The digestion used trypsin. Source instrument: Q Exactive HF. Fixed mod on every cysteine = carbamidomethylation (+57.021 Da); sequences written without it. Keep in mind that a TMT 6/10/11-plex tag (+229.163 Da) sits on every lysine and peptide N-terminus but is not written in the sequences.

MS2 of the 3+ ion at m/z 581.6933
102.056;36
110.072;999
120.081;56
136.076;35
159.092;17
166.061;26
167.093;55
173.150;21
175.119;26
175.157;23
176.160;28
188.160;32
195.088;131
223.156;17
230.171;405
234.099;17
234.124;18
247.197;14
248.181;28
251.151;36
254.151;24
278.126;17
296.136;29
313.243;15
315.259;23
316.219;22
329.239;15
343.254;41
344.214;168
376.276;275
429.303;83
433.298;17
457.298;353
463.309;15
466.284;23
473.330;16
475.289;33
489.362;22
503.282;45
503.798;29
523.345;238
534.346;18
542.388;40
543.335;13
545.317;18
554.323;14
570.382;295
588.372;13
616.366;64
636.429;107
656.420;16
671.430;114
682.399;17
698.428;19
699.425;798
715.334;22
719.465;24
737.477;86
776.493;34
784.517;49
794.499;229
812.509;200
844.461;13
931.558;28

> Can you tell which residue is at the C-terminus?
Lysine, symbol K.

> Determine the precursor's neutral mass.
The expression (m/z − 1.00728) × 3 evaluates to 1742.058 Da.

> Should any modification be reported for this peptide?
Nope.

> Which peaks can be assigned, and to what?
102.056 imm E | 110.072 imm H | 120.081 imm F | 167.093 HG-CO internal | 195.088 HG internal | 223.156 IH-CO internal | 230.171 intact tag | 251.151 IH internal | 278.126 HGT-H2O internal | 296.136 HGT internal | 316.219 a1 | 344.214 b1 | 376.276 y1 | 429.303 a2 | 457.298 b2 | 466.284 y6²⁺ | 475.289 b6²⁺ | 503.798 b7²⁺ | 523.345 y2 | 542.388 a3 | 545.317 b8-H2O²⁺ | 554.323 b8²⁺ | 570.382 b3 | 636.429 y3 | 671.430 a4 | 682.399 b4-NH3 | 699.425 b4 | 719.465 y4-H2O | 737.477 y4 | 776.493 y5-H2O | 784.517 a5 | 794.499 y5 | 812.509 b5 | 931.558 y6

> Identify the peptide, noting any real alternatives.
NLLEIHGTLFK (prob. 99%)

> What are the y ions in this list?
y1, y2, y3, y4, y5 and y6.

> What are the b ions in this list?
b1, b2, b3, b4, b5, b6, b7 and b8.

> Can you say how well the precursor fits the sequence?
Referenced to the computed m/z of 581.6905, the error is +4.8 ppm.